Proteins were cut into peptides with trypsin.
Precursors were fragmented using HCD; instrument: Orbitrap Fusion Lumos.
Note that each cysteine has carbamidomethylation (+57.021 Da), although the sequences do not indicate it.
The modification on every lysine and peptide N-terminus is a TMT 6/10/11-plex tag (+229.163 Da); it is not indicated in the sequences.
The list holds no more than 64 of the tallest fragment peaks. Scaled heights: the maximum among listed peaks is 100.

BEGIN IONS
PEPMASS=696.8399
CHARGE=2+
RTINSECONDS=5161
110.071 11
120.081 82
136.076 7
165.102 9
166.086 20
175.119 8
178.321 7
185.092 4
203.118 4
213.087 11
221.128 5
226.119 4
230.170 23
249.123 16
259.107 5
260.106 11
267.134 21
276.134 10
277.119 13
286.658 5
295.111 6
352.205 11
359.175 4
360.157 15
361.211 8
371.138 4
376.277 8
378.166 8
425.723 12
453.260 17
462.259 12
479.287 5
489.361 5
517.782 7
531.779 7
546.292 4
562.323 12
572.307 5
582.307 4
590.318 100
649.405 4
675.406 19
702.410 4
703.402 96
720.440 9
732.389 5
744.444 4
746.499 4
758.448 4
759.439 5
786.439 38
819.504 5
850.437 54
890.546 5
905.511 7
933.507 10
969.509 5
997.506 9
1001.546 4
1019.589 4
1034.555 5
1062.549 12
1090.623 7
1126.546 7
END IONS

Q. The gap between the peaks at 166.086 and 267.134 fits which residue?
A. The observed gap, 101.048, agrees with the residue mass of threonine (T), 101.048.

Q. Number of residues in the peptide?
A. Length: 9 residues.

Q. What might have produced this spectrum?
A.
* MTQIM[Oxidation]FETF 99%

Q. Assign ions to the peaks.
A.
120.081 imm(F)
166.086 y1
230.170 whole tag
249.123 y2-H2O
259.107 int FE-H2O
267.134 y2
277.119 int FE
295.111 int M[Oxidation]F
361.211 b1
378.166 y3-H2O
462.259 b2
562.323 a3
572.307 b3-H2O
590.318 b3
675.406 a4
703.402 b4
786.439 b5-CH4SO
850.437 b5
933.507 b6-CH4SO
969.509 a6
997.506 b6
1062.549 b7-CH4SO
1126.546 b7